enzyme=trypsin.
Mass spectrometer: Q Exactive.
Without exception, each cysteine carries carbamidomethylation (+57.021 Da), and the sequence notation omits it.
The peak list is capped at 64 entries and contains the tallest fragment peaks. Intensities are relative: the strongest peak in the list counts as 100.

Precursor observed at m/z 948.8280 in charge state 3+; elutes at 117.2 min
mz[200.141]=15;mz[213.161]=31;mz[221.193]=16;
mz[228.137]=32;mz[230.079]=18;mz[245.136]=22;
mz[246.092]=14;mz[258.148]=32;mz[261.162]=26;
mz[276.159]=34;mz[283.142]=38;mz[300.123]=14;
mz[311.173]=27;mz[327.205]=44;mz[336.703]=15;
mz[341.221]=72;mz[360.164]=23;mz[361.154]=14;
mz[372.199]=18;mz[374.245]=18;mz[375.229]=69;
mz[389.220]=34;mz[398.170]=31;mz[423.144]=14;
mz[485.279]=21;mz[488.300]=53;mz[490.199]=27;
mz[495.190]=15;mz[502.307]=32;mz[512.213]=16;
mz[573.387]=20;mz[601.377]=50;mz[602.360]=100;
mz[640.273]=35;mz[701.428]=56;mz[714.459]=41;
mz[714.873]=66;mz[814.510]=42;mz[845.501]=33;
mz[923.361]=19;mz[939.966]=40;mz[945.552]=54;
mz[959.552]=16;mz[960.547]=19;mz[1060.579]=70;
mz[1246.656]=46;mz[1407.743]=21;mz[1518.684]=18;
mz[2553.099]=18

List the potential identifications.
LVQFLLMNPANDGGQWDMLVNIVEK (very high, 99%)

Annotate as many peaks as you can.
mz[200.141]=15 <internal VQ-CO>;mz[213.161]=31 <b2>;mz[221.193]=16 <unassigned>;
mz[228.137]=32 <internal VQ>;mz[230.079]=18 <internal ND>;mz[245.136]=22 <internal LM>;
mz[246.092]=14 <internal MN>;mz[258.148]=32 <y2-H2O>;mz[261.162]=26 <internal FL>;
mz[276.159]=34 <y2>;mz[283.142]=38 <internal NPA>;mz[300.123]=14 <unassigned>;
mz[311.173]=27 <unassigned>;mz[327.205]=44 <internal LVN>;mz[336.703]=15 <unassigned>;
mz[341.221]=72 <b3>;mz[360.164]=23 <internal DML>;mz[361.154]=14 <unassigned>;
mz[372.199]=18 <unassigned>;mz[374.245]=18 <internal FLL>;mz[375.229]=69 <y3>;
mz[389.220]=34 <internal QFL>;mz[398.170]=31 <internal PAND>;mz[423.144]=14 <unassigned>;
mz[485.279]=21 <unassigned>;mz[488.300]=53 <b4>;mz[490.199]=27 <unassigned>;
mz[495.190]=15 <unassigned>;mz[502.307]=32 <internal QFLL>;mz[512.213]=16 <internal PANDGG>;
mz[573.387]=20 <unassigned>;mz[601.377]=50 <b5>;mz[602.360]=100 <y5>;
mz[640.273]=35 <unassigned>;mz[701.428]=56 <y6>;mz[714.459]=41 <b6>;
mz[714.873]=66 <unassigned>;mz[814.510]=42 <y7>;mz[845.501]=33 <b7>;
mz[923.361]=19 <unassigned>;mz[939.966]=40 <unassigned>;mz[945.552]=54 <y8>;
mz[959.552]=16 <b8>;mz[960.547]=19 <unassigned>;mz[1060.579]=70 <y9>;
mz[1246.656]=46 <y10>;mz[1407.743]=21 <unassigned>;mz[1518.684]=18 <unassigned>;
mz[2553.099]=18 <unassigned>

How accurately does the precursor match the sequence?
Calc. m/z 948.8189, error +9.5 ppm.

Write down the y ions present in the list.
y2, y3, y5, y6, y7, y8, y9 and y10.

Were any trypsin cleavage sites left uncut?
No missed sites.

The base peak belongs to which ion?
m/z 602.360 is labelled y5, which refers to the last 5 residues (NIVEK), charge 1+.